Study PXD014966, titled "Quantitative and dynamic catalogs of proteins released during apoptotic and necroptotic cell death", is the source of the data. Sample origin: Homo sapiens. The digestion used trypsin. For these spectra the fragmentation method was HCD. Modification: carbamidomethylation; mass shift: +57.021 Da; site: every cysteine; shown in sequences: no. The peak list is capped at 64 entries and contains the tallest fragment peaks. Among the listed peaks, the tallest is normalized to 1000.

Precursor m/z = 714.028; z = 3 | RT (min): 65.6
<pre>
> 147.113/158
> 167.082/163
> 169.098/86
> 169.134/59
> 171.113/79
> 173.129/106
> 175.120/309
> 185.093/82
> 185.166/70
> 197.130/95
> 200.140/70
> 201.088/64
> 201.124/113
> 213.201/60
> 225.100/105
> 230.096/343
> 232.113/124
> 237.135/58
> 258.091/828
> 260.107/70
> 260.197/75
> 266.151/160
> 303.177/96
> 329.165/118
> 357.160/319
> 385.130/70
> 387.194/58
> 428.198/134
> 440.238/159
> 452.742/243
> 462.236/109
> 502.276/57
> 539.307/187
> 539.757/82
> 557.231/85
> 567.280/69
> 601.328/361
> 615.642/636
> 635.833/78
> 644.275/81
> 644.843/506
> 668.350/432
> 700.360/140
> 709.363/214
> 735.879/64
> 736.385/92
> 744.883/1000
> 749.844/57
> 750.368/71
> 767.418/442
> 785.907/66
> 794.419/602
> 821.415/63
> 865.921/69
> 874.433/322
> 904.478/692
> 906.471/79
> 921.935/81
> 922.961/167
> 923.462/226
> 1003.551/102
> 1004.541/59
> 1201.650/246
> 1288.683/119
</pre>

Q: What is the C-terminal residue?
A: Arginine (R).

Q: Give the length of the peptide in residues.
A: 19 amino acid residues.

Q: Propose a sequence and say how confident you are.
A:
1) [Gln->pyro-Glu]-QALPCVAESPTVHVEVHQR 0.99

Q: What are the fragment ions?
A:
| m/z | ion |
|---|---|
| 167.082 | internal-SP-H2O |
| 171.113 | internal-VA |
| 173.129 | internal-TV-CO |
| 175.120 | y1 |
| 185.093 | internal-SP |
| 201.088 | internal-AE |
| 201.124 | internal-TV |
| 230.096 | internal-PC-CO |
| 232.113 | internal-CV-CO |
| 237.135 | internal-VH |
| 258.091 | internal-PC |
| 260.107 | internal-CV |
| 303.177 | y2 |
| 357.160 | internal-PCV |
| 428.198 | internal-PCVA |
| 440.238 | y3 |
| 452.742 | y7²⁺ |
| 502.276 | y8²⁺ |
| 539.307 | y4 |
| 601.328 | y10²⁺ |
| 615.642 | y16³⁺ |
| 635.833 | y11-H2O²⁺ |
| 644.275 | internal-PCVAES |
| 644.843 | y11²⁺ |
| 668.350 | y5 |
| 700.360 | y12-H2O²⁺ |
| 709.363 | y12²⁺ |
| 735.879 | y13-H2O²⁺ |
| 736.385 | y13-H2O²⁺ iso1 |
| 744.883 | y13²⁺ |
| 767.418 | y6 |
| 785.907 | y14-NH3²⁺ |
| 794.419 | y14²⁺ |
| 865.921 | y15-NH3²⁺ |
| 874.433 | y15²⁺ |
| 904.478 | y7 |
| 922.961 | y16²⁺ |
| 923.462 | y16²⁺ iso1 |
| 1003.551 | y8 |
| 1201.650 | y10 |
| 1288.683 | y11 |